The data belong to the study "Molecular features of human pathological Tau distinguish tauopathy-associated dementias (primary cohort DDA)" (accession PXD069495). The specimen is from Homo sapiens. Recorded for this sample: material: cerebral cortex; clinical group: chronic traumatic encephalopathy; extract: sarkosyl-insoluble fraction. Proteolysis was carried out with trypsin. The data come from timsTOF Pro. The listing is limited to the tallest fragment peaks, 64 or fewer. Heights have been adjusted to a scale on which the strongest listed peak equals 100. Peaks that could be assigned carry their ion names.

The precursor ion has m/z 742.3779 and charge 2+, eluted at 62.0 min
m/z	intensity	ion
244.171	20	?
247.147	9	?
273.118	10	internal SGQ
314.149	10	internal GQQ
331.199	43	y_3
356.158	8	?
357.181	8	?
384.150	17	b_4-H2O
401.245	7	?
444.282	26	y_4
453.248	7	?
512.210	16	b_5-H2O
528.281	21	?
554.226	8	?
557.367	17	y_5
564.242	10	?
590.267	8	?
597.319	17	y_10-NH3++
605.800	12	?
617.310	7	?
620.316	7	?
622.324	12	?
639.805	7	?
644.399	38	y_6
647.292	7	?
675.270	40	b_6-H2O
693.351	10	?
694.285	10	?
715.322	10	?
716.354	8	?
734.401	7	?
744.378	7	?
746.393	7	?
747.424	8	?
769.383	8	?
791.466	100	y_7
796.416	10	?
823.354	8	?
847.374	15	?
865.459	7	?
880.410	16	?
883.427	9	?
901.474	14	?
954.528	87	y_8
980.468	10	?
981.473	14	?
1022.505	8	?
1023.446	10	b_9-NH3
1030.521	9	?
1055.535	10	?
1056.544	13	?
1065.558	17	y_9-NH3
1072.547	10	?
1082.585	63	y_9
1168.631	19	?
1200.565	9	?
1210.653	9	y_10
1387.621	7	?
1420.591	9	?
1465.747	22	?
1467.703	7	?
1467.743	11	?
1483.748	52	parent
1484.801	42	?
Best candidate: ESGQQYFSIISPK
Reliability: 0.99
Mods: none
Precursor mass error: +3.9 ppm
Explained intensity: 53%
Bonds covered: 8 of 12
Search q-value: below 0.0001
Order taken from the database: E1-G3, S11-K13